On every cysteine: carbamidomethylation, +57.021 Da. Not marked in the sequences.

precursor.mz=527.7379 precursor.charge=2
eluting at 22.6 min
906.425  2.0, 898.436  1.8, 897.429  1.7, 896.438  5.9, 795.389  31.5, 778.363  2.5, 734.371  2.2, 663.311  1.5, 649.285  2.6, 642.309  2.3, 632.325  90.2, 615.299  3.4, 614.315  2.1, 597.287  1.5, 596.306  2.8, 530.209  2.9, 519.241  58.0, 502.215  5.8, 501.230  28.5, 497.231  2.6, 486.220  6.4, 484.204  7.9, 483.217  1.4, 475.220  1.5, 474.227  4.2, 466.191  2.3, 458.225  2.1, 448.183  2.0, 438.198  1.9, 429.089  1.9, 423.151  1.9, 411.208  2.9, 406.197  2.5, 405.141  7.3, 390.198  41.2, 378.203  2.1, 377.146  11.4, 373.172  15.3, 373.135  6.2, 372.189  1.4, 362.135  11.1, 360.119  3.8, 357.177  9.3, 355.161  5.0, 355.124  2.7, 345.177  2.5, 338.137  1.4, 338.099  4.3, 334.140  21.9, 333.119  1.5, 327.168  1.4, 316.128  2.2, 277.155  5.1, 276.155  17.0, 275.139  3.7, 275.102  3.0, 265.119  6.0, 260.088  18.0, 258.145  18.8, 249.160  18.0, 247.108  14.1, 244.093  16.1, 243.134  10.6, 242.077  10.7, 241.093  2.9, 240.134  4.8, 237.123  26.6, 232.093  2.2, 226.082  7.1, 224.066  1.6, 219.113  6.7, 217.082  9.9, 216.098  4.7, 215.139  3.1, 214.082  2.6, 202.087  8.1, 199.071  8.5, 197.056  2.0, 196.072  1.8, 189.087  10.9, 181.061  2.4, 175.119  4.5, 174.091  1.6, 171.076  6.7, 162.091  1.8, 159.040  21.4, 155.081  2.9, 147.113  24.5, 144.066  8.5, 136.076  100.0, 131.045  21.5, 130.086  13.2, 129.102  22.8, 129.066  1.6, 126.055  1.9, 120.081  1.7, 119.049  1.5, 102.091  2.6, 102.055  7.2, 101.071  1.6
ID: (carb)-DTYIENEK
Estimated probability: 99%
Mods: carbamylation on the N-terminus; Formula: C44H67N11O19; Theoretical neutral mass: 1053.4615 Da; Precursor error: -0.2 ppm; Explained intensity: 76%
Peak assignments: {"immonium E": 102.055, "y_1-H2O": 129.102, "y_1-NH3": 130.086, "a_1": 131.045, "immonium Y": 136.076, "y_1": 147.113, "b_1": 159.040, "int(IE-CO)": 215.139, "int(EN-CO)": 216.098, "int(EN-H2O)": 226.082, "a_2": 232.093, "int(TY-CO)": 237.123, "b_2-H2O": 242.077, "int(IE)": 243.134, "int(EN)": 244.093, "int(TY-H2O)": 247.108, "int(YI-CO)": 249.160, "y_2-H2O": 258.145, "b_2": 260.088, "int(TY)": 265.119, "y_2": 276.155, "int(YI)": 277.155, "int(ENE-H2O)": 355.124, "int(IEN)": 357.177, "y_3-H2O": 372.189, "int(ENE)": 373.135, "y_3-NH3": 373.172, "int(TYI)": 378.203, "y_3": 390.198, "b_3-H2O": 405.141, "int(YIE)": 406.197, "b_3": 423.151, "int(IENE)": 486.220, "y_4-H2O": 501.230, "y_4-NH3": 502.215, "y_4": 519.241, "y_5-H2O": 614.315, "y_5-NH3": 615.299, "y_5": 632.325, "y_6-NH3": 778.363, "y_6": 795.389, "y_7": 896.438}

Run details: The sample was sourced from Homo sapiens. Recorded for this sample: clinical group: histologically normal; time: adult; material: adrenal gland; extract: basic reversed-phase peptide fractionation; method: basic reversed-phase fractionation, LTQ Orbitrap Velos; fraction: 19. enzyme=trypsin. MS/MS fragmentation: HCD.